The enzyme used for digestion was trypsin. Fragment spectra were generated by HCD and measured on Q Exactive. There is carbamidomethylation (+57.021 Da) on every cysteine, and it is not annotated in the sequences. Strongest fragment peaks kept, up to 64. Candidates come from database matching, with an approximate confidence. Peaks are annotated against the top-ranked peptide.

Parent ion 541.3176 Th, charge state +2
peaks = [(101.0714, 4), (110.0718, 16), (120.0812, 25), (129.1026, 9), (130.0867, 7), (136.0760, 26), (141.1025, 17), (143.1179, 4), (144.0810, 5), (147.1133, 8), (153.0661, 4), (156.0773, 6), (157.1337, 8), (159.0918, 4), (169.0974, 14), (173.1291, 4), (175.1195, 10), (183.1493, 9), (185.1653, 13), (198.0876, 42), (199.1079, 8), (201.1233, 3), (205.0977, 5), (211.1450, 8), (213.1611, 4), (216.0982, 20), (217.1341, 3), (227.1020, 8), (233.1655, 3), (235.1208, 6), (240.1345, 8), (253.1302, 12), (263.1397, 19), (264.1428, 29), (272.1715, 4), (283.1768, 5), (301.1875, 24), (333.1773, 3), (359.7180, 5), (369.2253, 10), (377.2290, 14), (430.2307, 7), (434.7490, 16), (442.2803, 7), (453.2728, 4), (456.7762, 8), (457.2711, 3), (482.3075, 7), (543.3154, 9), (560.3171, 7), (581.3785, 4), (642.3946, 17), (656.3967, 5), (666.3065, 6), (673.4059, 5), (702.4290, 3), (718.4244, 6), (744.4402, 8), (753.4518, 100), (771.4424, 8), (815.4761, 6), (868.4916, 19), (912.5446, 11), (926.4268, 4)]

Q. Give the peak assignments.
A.
147.11,y(1) +K
301.19,y(3) +GP
430.23,y(4) +E
543.32,y(5) +L
656.40,y(6) +L
753.45,y(7) +P
377.23,y(7) 2+
216.10,b(3) +GSA
129.10,y(1)-H2O
130.09,y(1)-NH3
283.18,y(3)-H2O
198.09,b(3)-H2O
453.27,PLLE internal

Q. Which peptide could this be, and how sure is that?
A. GSAIPLLEGPK (very strong)

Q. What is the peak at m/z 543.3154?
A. Peak m/z 543.3154 -> y(5): the last 5 residues (LEGPK), charge 1+.

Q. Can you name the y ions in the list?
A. y1, y3, y4, y5, y6 and y7.

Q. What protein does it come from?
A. Serine/threonine-protein kinase/endoribonuclease IRE1 (ERN1, A0A8V1AE45, Gallus gallus), residues 306 to 316.

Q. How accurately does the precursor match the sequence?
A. The calculated m/z is 541.3162, so the error is +2.5 ppm.